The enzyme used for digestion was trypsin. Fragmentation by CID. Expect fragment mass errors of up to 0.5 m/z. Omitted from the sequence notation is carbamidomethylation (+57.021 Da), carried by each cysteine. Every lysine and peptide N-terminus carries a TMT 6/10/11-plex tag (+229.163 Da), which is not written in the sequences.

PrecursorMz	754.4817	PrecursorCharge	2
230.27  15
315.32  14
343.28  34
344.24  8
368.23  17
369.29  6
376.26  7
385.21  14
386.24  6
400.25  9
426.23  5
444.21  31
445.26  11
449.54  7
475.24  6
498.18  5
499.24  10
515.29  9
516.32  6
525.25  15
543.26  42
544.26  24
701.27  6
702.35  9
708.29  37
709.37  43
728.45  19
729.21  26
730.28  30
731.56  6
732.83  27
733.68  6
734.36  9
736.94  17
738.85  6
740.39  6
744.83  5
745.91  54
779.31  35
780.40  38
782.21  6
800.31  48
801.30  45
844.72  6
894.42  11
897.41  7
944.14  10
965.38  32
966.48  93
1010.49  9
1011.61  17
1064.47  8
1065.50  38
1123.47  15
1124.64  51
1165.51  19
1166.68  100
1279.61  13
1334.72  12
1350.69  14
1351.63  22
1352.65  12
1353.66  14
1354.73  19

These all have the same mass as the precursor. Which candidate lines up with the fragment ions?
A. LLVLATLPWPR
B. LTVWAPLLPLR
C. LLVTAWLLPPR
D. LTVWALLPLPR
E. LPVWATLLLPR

B, namely LTVWAPLLPLR. b and y ions that find a matching peak: 3 for A, 15 for B, 3 for C, 12 for D and 7 for E.

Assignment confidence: 99%
Peak annotations:
* 800.31 = b5
* 543.26 = b3
* 708.29 = y6
* 779.31 = y7
* 343.28 = b1
* 965.38 = y8
* 444.21 = b2
* 729.21 = b4
* 1165.51 = y10
* 1123.47 = b8
* 525.25 = b3-H2O
* 385.21 = y3
* 445.26 = b2 13C
* 515.29 = a3
* 1010.49 = b7
* 1064.47 = y9
* 897.41 = b6
* 782.21 = b5-H2O
* 701.27 = a4
* 498.18 = y4
* 426.23 = b2-H2O